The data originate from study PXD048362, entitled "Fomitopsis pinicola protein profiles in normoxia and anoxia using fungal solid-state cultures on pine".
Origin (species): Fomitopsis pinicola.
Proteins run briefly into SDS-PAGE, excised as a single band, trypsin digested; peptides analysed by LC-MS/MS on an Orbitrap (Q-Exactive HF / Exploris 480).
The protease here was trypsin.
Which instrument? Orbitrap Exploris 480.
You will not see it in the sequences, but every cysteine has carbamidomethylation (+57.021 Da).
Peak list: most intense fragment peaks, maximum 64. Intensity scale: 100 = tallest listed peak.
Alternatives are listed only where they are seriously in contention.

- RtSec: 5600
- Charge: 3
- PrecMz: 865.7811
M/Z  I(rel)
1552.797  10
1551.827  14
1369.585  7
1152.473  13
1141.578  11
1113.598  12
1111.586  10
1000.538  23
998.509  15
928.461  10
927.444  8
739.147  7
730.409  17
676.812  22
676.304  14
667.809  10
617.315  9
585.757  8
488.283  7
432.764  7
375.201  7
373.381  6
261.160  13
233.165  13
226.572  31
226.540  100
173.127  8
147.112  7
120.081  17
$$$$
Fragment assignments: 147.112 [y_1], 261.160 [y_2], 375.201 [y_3], 488.283 [y_4], 617.315 [y_5], 730.409 [y_6], 1000.538 [y_9], 1152.473 [b_10-NH3], 676.304 [b_12-H2O^2], 676.812 [b_12-NH3^2]
Proposed peptides:
1. QGEEPLRDDEISILNGVLELNNK (confidence 0.90)
Modifications: none
Formula: C110H183N31O41
Calculated monoisotopic mass: 2594.3188 Da
Precursor mass error: +1.0 ppm
Intensity explained: 30%
Bond coverage: 7 of 22
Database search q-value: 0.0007
Order not shown by the fragments: Q1-L14, N15-V17